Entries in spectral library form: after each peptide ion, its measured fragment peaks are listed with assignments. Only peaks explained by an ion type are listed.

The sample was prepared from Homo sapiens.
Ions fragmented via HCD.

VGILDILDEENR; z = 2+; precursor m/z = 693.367
143.12 = 133 [int. GI-CO]
157.10 = 137 [b2]
171.11 = 55 [int. GI]
175.12 = 65 [y1]
199.18 = 75 [int. IL-CO]
201.12 = 58 [int. LD-CO]
227.17 = 41 [int. IL]
229.12 = 46 [int. LD]
242.19 = 69 [a3]
270.18 = 552 [b3]
284.20 = 69 [int. GIL]
289.16 = 173 [y2]
342.20 = 159 [int. ILD]
418.20 = 79 [y3]
480.28 = 51 [b5-H2O]
498.29 = 190 [b5]
547.25 = 347 [y4]
611.37 = 54 [b6]
662.28 = 534 [y5]
775.36 = 845 [y6]
888.44 = 477 [y7]
985.46 = 43 [y8-H2O]
1003.47 = 1000 [y8]
1116.56 = 689 [y9]
1286.64 = 151 [y11]
Confidence in the match: 0.99

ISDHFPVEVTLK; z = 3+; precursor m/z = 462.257
110.07 = 313 [imm(H)]
120.08 = 292 [imm(F)]
129.10 = 159 [y1-H2O]
130.09 = 145 [y1-NH3]
147.11 = 232 [y1]
201.12 = 92 [b2]
253.09 = 168 [int. DH]
257.14 = 105 [int. HF-CO]
260.20 = 178 [y2]
285.14 = 171 [int. HF]
322.12 = 314 [int. SDH-H2O]
326.17 = 154 [int. PVE]
340.13 = 720 [int. SDH]
361.25 = 294 [y3]
393.24 = 124 [y7²⁺]
400.16 = 100 [int. DHF]
453.21 = 195 [b4]
460.31 = 212 [y4]
487.20 = 383 [int. SDHF]
526.29 = 96 [int. PVEVT]
535.31 = 135 [y9²⁺]
535.81 = 143 [y9²⁺ 13C]
589.36 = 382 [y5]
600.28 = 255 [b5]
627.33 = 83 [y11-H2O²⁺]
636.34 = 390 [y11²⁺]
636.84 = 397 [y11²⁺ 13C]
688.43 = 130 [y6]
785.48 = 1000 [y7]
932.55 = 287 [y8]
Confidence in the match: 0.99

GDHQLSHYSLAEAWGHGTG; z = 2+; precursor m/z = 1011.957
110.07 = 1000 [imm(H)]
167.09 = 232 [int. GH-CO]
195.09 = 592 [int. GH]
310.12 = 533 [b3]
353.16 = 285 [y4-H2O]
371.17 = 708 [y4]
410.18 = 250 [y5-H2O]
428.19 = 748 [y5]
438.17 = 996 [b4]
551.26 = 757 [b5]
614.27 = 385 [y6]
620.28 = 259 [b6-H2O]
638.29 = 296 [b6]
685.31 = 425 [y7]
757.34 = 247 [b7-H2O]
775.35 = 289 [b7]
814.35 = 241 [y8]
885.39 = 359 [y9]
895.40 = 220 [b16²⁺]
916.92 = 198 [y17-H2O²⁺]
923.91 = 334 [b17²⁺]
925.93 = 394 [y17²⁺]
926.43 = 496 [y17²⁺ 13C]
938.41 = 409 [b8]
974.43 = 201 [b18²⁺]
1002.95 = 672 [prec-H2O²⁺]
1085.50 = 310 [y11]
1138.53 = 239 [b10]
1209.57 = 273 [b11]
1248.57 = 363 [y12]
1338.62 = 255 [b12]
1385.62 = 305 [y13]
1409.65 = 408 [b13]
1472.66 = 392 [y14]
1585.74 = 257 [y15]
1595.73 = 285 [b14]
1652.74 = 330 [b15]
Confidence in the match: 0.99